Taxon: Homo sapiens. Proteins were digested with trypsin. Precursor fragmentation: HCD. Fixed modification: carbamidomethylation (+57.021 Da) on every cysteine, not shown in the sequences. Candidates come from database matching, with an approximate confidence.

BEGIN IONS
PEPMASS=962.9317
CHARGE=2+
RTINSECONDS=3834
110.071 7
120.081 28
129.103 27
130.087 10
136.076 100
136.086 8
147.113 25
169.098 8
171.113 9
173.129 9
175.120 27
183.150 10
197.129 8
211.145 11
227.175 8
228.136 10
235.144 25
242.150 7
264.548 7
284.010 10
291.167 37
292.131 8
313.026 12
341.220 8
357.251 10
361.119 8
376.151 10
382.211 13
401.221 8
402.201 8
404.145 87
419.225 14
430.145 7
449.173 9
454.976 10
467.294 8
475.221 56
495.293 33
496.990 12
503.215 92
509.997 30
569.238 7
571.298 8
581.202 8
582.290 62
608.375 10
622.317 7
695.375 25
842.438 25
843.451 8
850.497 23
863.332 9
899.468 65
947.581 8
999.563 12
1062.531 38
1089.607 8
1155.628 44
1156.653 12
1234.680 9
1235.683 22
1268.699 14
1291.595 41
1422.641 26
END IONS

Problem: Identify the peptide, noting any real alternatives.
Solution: {"(pyro)-QEYVMNDYGFIYQGSK": "99%"}

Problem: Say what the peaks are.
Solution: immonium F = 120.08, y1-H2O = 129.10, y1-NH3 = 130.09, immonium Y = 136.08, y1 = 147.11, y3 = 291.17, YQ internal = 292.13, MND internal = 361.12, a3 = 376.15, y4-NH3 = 402.20, b3 = 404.15, y4 = 419.23, a4 = 475.22, b4 = 503.22, y5 = 582.29, y6 = 695.38, y7 = 842.44, b7 = 863.33, y8 = 899.47, y9 = 1062.53, y11 = 1291.60, y12 = 1422.64